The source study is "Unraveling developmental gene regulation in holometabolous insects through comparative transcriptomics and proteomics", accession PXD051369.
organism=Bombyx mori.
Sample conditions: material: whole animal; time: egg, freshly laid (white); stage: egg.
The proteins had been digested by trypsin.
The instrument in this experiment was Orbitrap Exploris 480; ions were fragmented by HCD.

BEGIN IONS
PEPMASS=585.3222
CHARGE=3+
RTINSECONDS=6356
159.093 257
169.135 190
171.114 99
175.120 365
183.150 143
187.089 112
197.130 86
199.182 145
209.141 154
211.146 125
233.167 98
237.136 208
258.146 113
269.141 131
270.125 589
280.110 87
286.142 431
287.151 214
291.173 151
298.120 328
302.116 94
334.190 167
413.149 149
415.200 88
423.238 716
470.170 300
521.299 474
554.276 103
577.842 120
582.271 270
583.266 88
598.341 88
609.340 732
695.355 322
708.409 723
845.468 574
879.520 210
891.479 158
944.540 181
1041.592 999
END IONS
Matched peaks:
175.12  y(1)+ +R
609.34  y(5)+
708.41  y(6)+ +V
845.47  y(7)+ +H
423.24  y(7)++
944.54  y(8)+ +V
1041.59  y(9)+ +P
521.30  y(9)++
577.84  y(10)++ +I
298.12  b(2)-NH3+
413.15  b(3)-NH3+
470.17  b(4)-NH3+
582.27  b(5)-H2O+
695.36  b(6)-H2O+
891.48  b(8)-H2O+
287.15  a(2)+
169.14  internal PV-CO
171.11  internal GL
183.15  internal IP-CO
197.13  internal PV
209.14  internal VH-CO
211.15  internal IP
237.14  internal VH
286.14  internal DGL
302.12  internal WD
334.19  internal PVH
159.09  immonium W
Suggested sequence: QWDGLIPVHVSYLAR
Probability: 99%
Alternative assignments: none close
Mods: none
Precursor error: +7.8 ppm
Matched intensity: 81%
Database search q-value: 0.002
Neutral mass: 1752.945 Da